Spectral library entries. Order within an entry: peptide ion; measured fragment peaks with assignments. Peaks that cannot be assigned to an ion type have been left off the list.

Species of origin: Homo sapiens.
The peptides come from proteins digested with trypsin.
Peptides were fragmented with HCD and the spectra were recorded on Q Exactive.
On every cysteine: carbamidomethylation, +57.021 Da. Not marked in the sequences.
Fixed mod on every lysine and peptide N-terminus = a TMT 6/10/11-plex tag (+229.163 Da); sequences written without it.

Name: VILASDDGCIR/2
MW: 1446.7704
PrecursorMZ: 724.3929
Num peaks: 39
133.043 59 C(cam) immonium
158.092 69 y1-NH3
175.119 330 y1
199.181 14 int(IL-CO)
203.067 12 int(SD)
218.059 53 int(GC)
227.176 28 int(IL)
230.170 999 cleaved tag
246.127 45 int(CI-CO)
271.176 122 y2-NH3
274.122 13 int(CI)
288.203 96 y2
301.244 407 a1
318.093 26 int(SDD)
329.239 676 b1
331.145 13 int(GCI)
333.086 42 int(DGC)
414.328 84 a2
431.207 36 y3-NH3
442.323 465 b2
488.229 34 y4-NH3
505.255 943 y4
527.411 12 a3
555.407 306 b3
603.257 40 y5-NH3
620.282 409 y5
626.445 216 b4
713.474 53 b5
718.284 13 y6-NH3
735.309 38 y6
822.340 63 y7
828.503 134 b6
893.377 178 y8
943.530 187 b7
1000.551 89 b8
1006.462 201 y9
1119.545 314 y10
1132.586 53 a9
1160.583 67 b9
Match confidence: 0.99